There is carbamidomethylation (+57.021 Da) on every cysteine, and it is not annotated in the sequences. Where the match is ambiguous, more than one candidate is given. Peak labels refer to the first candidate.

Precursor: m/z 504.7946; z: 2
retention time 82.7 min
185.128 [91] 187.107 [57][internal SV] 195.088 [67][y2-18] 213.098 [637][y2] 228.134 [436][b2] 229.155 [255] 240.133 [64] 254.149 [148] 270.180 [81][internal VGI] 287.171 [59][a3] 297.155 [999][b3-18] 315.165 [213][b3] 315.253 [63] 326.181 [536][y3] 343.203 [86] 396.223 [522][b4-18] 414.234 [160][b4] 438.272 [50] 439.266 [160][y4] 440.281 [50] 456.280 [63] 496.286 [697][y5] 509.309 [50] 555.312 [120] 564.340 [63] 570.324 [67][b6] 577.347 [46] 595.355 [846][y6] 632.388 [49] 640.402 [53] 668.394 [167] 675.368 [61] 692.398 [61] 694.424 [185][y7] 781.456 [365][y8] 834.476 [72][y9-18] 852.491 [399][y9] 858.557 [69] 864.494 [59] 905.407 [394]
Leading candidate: [Carbamyl]-IASVVGILGH
P(correct): 99%
Mods: carbamylation on the N-terminus
Molecular formula: C45H77N13O13
Matched intensity: 76%
Protein: Integrator complex subunit 5 (INTS5, Q6P9B9)
Residues: 291-300
Organism: Homo sapiens
Measured neutral mass: 1007.575 Da
Order taken from the database: G9-H10

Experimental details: Sample species: Homo sapiens. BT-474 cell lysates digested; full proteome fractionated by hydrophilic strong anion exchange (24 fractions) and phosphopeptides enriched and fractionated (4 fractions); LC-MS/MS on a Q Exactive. Sample conditions: strain: BT-474; material: cultured breast cancer cells; extract: full proteome, hydrophilic strong anion exchange fractionation; fraction: 10. The technique used to fragment the peptides was HCD.